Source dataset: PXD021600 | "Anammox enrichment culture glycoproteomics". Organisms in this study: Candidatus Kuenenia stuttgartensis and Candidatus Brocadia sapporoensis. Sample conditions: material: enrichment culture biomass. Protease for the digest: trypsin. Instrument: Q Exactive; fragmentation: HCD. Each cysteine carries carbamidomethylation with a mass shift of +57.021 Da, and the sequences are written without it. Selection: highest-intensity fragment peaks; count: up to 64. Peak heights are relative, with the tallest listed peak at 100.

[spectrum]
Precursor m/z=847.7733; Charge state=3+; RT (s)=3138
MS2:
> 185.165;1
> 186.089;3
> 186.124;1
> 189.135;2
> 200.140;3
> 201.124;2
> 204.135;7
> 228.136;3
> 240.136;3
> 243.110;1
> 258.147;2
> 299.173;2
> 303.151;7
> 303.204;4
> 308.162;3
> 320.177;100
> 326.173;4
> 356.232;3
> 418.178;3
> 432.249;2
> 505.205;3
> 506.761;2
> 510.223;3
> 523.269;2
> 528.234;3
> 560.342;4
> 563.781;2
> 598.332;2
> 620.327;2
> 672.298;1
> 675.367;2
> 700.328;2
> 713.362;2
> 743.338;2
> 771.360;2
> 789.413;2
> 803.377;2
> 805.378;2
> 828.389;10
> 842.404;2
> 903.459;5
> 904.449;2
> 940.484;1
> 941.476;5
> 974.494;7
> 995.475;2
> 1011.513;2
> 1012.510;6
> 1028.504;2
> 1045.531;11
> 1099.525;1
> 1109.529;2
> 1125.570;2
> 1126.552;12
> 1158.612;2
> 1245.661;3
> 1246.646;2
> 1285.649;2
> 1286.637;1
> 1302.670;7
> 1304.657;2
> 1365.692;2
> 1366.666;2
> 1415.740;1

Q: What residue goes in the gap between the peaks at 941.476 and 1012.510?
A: Taking the difference yields 71.034, in agreement with alanine (A), residue mass 71.037.

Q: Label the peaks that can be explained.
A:
- 204.135: y2
- 303.204: y3
- 432.249: y4
- 560.342: y5
- 675.367: y6
- 789.413: y7
- 903.459: y8
- 974.494: y9
- 1045.531: y10
- 523.269: y10^2
- 1158.612: y11
- 1245.661: y12
- 1302.670: y13
- 356.232: b3
- 598.332: b5
- 713.362: b6
- 828.389: b7
- 941.476: b8
- 1012.510: b9
- 506.761: b9^2
- 1126.552: b10
- 563.781: b10^2
- 620.327: b11^2
- 186.124: y2-H2O
- 1028.504: y10-NH3
- 1285.649: y13-NH3
- 995.475: b9-NH3
- 1109.529: b10-NH3
- 1365.692: b13-H2O
- 1366.666: b13-NH3
- 240.136: int IGS-H2O
- 258.147: int IGS
- 299.173: int IAN

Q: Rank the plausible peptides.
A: KVQNQN(+0.98)DIANIGSIAANNDKEVGK
ID confidence: probable
Other contenders: KVQN(+0.98)QNDIANIGSIAANNDKEVGK [outside chance]
The site of the modification is ambiguous.